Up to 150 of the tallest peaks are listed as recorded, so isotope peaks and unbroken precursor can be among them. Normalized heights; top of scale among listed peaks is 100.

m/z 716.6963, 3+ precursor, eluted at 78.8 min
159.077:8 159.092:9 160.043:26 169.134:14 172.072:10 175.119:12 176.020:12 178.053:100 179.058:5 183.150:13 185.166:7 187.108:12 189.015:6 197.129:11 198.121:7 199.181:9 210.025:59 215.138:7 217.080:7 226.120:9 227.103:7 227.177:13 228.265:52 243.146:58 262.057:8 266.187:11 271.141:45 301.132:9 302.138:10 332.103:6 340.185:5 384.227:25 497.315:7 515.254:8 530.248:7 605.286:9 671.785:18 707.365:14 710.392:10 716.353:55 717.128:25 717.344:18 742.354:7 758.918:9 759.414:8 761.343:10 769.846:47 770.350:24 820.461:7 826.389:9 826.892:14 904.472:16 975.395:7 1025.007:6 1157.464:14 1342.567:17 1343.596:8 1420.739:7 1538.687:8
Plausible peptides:
- [+57.0215]-NVLLLPVGQGDDGAHSQNEK (confidence 35%)
Observed mass: 2147.067 Da
What each peak is:
172.072	b1
243.146	a2
271.141	b2
384.227	b3
497.315	b4
605.286	y5
671.785	y13²⁺
742.354	y6
761.343	y15-NH3²⁺
769.846	y15²⁺
770.350	y15²⁺ iso1
826.389	y16²⁺
826.892	y16²⁺ iso1
1342.567	y13
1538.687	y15

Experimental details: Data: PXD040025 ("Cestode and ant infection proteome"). The analysed material came from Temnothorax nylanderi. The protein sample was treated with trypsin for digestion. The spectra come from Q Exactive HF, and fragmentation was by HCD.